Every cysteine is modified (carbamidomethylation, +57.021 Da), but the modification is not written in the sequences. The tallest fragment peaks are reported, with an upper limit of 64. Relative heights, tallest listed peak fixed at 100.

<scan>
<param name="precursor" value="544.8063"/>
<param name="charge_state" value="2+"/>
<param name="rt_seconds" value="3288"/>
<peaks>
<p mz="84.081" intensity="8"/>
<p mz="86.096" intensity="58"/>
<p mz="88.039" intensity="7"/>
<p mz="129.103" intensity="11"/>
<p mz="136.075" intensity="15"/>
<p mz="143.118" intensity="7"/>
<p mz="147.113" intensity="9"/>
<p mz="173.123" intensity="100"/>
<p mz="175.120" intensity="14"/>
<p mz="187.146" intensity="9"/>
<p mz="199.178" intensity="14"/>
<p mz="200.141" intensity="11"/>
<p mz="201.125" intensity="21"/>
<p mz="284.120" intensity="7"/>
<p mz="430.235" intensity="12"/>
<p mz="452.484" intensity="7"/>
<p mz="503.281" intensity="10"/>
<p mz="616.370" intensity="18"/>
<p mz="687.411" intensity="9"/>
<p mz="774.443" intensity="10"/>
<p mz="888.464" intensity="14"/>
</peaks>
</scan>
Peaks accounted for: 175.12: y1 | 616.37: y5 | 687.41: y6 | 774.44: y7 | 201.13: b2 | 86.10: immonium L/I
Likeliest peptide: SINSALQLSR [99%]
Modifications: none
Chemical formula: C45H81N15O16
Precursor mass error: -0.5 ppm
Cleavages seen: 5 of 9
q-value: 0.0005
Protein: Ribonucleoside-diphosphate reductase (nrdE, A0A0H2ZNG8)
Protein positions: 187-196
Residues the ladder does not order: S1-I2, L6-S9

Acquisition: Species in the dataset: Streptococcus pneumoniae TIGR4 and Streptococcus pneumoniae D39. Cell lysates of Streptococcus pneumoniae strains TIGR4, a TIGR4 prp deletion mutant and D39 were fractionated by size-exclusion chromatography to identify an unknown protease. Protein bands from SDS-PAGE of the collected fractions were excised and identified by LC-MS/MS. enzyme=trypsin. Measured on Q Exactive HF.